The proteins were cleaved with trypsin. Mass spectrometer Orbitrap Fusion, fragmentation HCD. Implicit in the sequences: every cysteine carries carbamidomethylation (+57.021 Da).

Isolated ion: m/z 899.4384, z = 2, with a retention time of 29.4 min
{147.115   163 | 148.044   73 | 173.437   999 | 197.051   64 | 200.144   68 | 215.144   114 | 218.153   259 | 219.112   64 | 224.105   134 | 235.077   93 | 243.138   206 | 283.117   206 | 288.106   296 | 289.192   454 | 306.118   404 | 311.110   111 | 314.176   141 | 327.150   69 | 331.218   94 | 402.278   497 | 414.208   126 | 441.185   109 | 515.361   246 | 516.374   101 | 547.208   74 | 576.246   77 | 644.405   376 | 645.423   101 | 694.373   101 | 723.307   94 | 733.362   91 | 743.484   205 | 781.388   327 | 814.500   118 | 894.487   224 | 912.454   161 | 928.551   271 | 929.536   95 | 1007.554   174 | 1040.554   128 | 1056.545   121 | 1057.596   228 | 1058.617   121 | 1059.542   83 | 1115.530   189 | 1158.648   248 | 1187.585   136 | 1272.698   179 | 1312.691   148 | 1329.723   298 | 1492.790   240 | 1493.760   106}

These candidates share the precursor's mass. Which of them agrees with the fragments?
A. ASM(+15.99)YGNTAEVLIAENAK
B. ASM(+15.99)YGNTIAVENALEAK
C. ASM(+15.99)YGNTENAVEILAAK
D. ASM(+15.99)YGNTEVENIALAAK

Candidate C, ASM(+15.99)YGNTENAVEILAAK.

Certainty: secure, 99%
Peak identities: 147.115 (y1), 200.144 (y2-H2O), 215.144 (int(EI-CO)), 218.153 (y2), 235.077 (int(SM(+15.99))), 243.138 (int(EI)), 283.117 (int(M(+15.99)Y-CO)), 288.106 (b3-H2O), 289.192 (y3), 306.118 (b3), 311.110 (int(M(+15.99)Y)), 402.278 (y4), 515.361 (y5), 576.246 (b6-CH4SO), 644.405 (y6), 743.484 (y7), 814.500 (y8), 928.551 (y9), 1040.554 (y10-NH3), 1057.596 (y10), 1158.648 (y11), 1272.698 (y12), 1312.691 (y13-NH3), 1329.723 (y13), 1492.790 (y14)